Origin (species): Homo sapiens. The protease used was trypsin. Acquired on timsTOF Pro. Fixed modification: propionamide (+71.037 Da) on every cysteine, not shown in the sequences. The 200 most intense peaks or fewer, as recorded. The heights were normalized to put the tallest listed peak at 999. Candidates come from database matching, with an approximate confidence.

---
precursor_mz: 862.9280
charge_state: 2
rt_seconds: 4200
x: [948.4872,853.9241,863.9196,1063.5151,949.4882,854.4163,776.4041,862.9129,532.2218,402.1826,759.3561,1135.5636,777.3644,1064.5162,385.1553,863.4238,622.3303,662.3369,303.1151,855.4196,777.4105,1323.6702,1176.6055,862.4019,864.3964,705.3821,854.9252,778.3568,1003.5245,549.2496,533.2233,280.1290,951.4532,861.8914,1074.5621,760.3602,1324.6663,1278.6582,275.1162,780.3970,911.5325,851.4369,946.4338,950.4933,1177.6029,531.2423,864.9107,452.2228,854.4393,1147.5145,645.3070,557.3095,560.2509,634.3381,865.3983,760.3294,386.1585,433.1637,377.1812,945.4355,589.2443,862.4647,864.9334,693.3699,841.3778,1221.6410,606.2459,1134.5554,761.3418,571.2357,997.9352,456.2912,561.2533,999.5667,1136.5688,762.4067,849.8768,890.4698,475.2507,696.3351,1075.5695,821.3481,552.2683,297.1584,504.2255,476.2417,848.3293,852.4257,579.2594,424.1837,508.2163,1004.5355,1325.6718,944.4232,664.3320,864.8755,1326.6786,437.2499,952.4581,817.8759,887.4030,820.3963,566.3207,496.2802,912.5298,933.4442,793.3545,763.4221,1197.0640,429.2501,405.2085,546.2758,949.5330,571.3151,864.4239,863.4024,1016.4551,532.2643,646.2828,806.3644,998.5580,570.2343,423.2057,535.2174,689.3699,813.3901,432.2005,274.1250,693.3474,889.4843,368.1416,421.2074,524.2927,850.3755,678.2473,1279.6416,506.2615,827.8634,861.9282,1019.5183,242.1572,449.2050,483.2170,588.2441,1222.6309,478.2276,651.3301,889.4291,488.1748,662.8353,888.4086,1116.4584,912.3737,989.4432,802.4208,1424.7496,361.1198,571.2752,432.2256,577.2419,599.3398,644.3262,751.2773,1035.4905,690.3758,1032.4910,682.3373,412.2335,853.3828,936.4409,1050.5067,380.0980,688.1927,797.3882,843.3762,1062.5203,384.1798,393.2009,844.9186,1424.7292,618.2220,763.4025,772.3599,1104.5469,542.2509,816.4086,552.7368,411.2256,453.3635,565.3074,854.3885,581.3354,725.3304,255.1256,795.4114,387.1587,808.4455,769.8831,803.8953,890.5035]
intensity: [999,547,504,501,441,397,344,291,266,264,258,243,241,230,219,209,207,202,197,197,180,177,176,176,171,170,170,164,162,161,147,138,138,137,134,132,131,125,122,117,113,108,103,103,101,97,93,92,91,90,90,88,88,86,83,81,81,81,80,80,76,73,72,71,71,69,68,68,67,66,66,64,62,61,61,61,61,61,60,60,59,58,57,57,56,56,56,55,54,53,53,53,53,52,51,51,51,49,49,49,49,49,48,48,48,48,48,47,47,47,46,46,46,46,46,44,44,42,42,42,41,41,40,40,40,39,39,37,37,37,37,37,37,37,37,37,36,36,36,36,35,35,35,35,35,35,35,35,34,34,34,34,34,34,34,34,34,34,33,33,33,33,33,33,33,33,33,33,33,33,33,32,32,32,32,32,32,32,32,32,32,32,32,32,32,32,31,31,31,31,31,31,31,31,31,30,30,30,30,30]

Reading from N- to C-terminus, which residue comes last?
Arginine (R).

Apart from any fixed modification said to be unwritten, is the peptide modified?
No modifications to list.

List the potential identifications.
QCVFLDPASAGIGYGR - 99%

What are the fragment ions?
* 452.2228 = y4
* 565.3074 = y5
* 622.3303 = y6
* 693.3699 = y7
* 780.3970 = y8
* 851.4369 = y9
* 948.4872 = y10
* 1063.5151 = y11
* 532.2643 = y11++
* 1176.6055 = y12
* 1323.6702 = y13
* 303.1151 = b2
* 402.1826 = b3
* 549.2496 = b4
* 662.3369 = b5
* 777.3644 = b6
* 945.4355 = b8
* 1032.4910 = b9
* 385.1553 = b3-NH3
* 531.2423 = b4-H2O
* 532.2218 = b4-NH3
* 644.3262 = b5-H2O
* 645.3070 = b5-NH3
* 759.3561 = b6-H2O
* 760.3294 = b6-NH3
* 275.1162 = a2
* 634.3381 = a5
* 853.9241 = parent-H2O++
* 386.1585 = b3-NH3 M+1
* 387.1587 = b3-NH3 M+2
* 533.2233 = b4-NH3 M+1
* 760.3602 = b6-H2O M+1
* 949.4882 = y10 M+1
* 950.4933 = y10 M+2
* 1064.5162 = y11 M+1
* 1177.6029 = y12 M+1
* 1324.6663 = y13 M+1
* 1325.6718 = y13 M+2
* 1326.6786 = y13 M+3

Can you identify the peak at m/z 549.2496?
The ion b4 gives the peak at m/z 549.2496; it corresponds to the first 4 residues (QCVF), charge 1+.

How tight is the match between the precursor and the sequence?
The calculated m/z comes out at 862.9249, for an error of +3.6 ppm.